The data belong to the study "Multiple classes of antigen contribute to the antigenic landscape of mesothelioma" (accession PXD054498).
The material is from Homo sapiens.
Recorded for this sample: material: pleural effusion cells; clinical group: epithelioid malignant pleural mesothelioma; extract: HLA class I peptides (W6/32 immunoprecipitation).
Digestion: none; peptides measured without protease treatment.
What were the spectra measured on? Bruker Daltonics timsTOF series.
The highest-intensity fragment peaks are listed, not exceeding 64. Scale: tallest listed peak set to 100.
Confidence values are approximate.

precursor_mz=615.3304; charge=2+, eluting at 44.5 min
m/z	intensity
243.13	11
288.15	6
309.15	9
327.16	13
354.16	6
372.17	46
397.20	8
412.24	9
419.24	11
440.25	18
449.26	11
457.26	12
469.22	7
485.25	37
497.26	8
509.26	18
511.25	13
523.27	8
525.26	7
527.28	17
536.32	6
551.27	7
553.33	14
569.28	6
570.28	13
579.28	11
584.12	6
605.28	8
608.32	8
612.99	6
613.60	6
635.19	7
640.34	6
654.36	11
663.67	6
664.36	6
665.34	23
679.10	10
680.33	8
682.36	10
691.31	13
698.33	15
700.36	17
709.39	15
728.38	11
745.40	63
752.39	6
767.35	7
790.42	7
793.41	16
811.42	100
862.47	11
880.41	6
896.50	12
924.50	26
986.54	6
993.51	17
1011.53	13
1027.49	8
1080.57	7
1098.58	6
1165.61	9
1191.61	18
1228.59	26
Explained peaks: 419.24 [y4+], 745.40 [y7+ +PTQ], 243.13 [b2+ +IE], 372.17 [b3+ +E], 485.25 [b4+ +L], 811.42 [b7+ +PTQ], 924.50 [b8+ +I], 1011.53 [b9+ +S], 1098.58 [b10+ +S], 288.15 [y3-H2O+], 728.38 [y7-NH3+], 354.16 [b3-H2O+], 665.34 [b6-H2O+], 793.41 [b7-H2O+], 993.51 [b9-H2O+], 1080.57 [b10-H2O+], 457.26 [a4+], 896.50 [a8+], 309.15 [internal-PTQ-H2O], 327.16 [internal-PTQ], 440.25 [internal-LPTQ], 469.22 [internal-EELP], 527.28 [internal-PTQIS]
Putative peptide: IEELPTQISSL
Match probability: 99%
Molecular formula: C54H92N12O20
Error: -7.2 ppm
Cleavages seen: 7 of 10
From protein: Ras suppressor protein 1 (RSU1, Q15404)
Organism: Homo sapiens
Precursor neutral mass: 1228.646 Da
Residues the ladder does not order: I1-E2, P5-Q7